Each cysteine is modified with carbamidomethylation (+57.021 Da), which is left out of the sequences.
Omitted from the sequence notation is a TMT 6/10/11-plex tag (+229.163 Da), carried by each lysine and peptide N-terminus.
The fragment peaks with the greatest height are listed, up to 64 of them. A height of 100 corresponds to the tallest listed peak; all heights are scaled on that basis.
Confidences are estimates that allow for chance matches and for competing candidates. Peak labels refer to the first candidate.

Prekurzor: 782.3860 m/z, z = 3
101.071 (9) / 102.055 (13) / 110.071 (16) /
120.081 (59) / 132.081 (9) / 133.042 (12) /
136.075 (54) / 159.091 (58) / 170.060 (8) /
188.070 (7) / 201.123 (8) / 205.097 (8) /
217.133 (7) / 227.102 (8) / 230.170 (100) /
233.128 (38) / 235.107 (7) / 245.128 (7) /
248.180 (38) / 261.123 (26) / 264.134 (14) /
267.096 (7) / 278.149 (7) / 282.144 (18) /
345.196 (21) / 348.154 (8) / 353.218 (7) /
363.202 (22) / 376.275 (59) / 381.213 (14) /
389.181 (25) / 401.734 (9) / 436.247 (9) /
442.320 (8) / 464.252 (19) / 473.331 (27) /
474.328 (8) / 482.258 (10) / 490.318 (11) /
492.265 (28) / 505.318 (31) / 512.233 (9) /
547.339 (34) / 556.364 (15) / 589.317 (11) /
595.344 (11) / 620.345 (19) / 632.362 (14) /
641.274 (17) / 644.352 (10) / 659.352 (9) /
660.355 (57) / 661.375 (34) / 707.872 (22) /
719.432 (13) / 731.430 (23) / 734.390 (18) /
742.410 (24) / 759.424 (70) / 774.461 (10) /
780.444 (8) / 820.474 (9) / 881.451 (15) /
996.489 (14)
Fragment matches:
102.06	imm. E
120.08	imm. F
136.08	imm. Y
159.09	imm. W
230.17	intact tag
345.20	b1
348.15	int PYS
376.28	y1
492.27	b2
505.32	y2
589.32	b3
620.35	y3
632.36	a4
660.36	b4
731.43	a5
734.39	y4
759.42	b5
881.45	y5
996.49	y6
Sequence: DFPAVPYSGWDFNDEK
Confidence: 99%
Mods: only the fixed ones | Mass error: -2.4 ppm | Precursor neutral mass: 2344.136 Da

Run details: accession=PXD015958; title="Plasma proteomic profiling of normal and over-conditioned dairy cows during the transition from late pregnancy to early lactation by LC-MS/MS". This sample is of Bos taurus origin. The sample: strain: Holstein; material: blood plasma. Proteins were cut into peptides with trypsin. MS instrument: Q Exactive Plus.